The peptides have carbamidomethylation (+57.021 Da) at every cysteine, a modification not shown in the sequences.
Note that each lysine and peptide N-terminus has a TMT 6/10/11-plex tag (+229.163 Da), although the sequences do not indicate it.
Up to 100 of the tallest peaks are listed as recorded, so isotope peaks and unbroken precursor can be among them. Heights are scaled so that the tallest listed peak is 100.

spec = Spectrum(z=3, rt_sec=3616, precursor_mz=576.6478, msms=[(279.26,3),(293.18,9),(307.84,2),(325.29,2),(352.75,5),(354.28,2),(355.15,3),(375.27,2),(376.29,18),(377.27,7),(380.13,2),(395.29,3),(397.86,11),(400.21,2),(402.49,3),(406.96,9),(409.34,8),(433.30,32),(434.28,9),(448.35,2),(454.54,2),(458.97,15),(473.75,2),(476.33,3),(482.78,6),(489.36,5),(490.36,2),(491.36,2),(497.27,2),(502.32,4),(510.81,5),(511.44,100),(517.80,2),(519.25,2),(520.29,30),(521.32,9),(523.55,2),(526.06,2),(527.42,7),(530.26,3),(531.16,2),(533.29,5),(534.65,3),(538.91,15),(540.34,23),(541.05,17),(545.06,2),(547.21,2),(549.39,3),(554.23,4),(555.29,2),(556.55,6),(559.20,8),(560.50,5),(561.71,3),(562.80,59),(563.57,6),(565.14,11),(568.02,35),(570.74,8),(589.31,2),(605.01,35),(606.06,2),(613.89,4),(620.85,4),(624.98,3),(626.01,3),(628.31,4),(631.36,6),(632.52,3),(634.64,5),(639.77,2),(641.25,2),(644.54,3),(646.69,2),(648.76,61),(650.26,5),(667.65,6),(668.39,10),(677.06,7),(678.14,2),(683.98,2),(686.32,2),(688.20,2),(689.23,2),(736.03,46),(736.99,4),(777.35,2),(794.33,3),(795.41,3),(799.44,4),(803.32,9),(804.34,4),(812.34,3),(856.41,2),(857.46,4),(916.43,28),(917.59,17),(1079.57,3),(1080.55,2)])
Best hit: MVEVDIYESGK (0.99)
Mods: only the fixed ones | Intensity explained: 38% | Protein's organism: Mus musculus | Order not shown by the fragments: M1-E3, V4-D5
Fragment ions: 376.29 y1 | 397.86 y5-H2O++ | 406.96 y5++ | 433.30 y2 | 434.28 y2 13C | 458.97 b6++ | 502.32 y3-H2O | 520.29 y3 | 521.32 y3 13C | 540.34 b7++ | 589.31 b3 | 605.01 b8++ | 631.36 y4-H2O | 632.52 y4-H2O 13C | 648.76 b9++ | 803.32 b5 | 804.34 b5 13C | 812.34 y5 | 916.43 b6 | 917.59 b6 13C | 1079.57 b7 | 1080.55 b7 13C

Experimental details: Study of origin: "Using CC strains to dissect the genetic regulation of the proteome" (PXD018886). The specimen is from Mus musculus. The sample: material: liver; strain: Collaborative Cross inbred strains (mixed); mixed: 10 Collaborative Cross mice of both sexes plus pooled reference channel. The peptides result from digestion with trypsin. Note that the data were acquired on Orbitrap Fusion Lumos with CID fragmentation. Fragment masses are of low resolution, good to about 0.5 m/z.